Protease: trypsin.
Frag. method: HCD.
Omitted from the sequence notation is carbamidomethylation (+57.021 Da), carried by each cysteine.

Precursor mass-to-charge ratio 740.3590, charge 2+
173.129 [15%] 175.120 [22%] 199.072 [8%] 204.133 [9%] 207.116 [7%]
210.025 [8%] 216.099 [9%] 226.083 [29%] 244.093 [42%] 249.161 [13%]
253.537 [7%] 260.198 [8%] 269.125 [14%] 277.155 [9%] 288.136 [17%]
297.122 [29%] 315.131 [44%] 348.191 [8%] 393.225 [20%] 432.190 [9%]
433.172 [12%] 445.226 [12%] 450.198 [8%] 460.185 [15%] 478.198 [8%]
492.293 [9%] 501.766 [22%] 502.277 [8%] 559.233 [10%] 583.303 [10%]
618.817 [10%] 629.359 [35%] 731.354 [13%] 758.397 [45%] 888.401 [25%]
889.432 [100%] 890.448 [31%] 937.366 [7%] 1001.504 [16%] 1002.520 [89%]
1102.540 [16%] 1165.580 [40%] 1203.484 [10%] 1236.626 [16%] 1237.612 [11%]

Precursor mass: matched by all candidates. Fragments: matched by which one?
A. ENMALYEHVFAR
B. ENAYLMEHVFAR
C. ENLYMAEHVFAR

Option B.

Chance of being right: 99%
Marked peaks:
175.120	y(1)+
216.099	a(2)+
226.083	b(2)-H2O+
244.093	b(2)+
249.161	internal YL-CO
277.155	internal YL
297.122	b(3)-H2O+
315.131	b(3)+
348.191	internal AYL
393.225	y(3)+
445.226	y(7)++
450.198	a(4)+
460.185	b(4)-H2O+
478.198	b(4)+
492.293	y(4)+
501.766	y(8)++
583.303	y(9)++
618.817	y(10)++
629.359	y(5)+
731.354	prec-H2O++
758.397	y(6)+
889.432	y(7)+
1002.520	y(8)+
1165.580	y(9)+
1236.626	y(10)+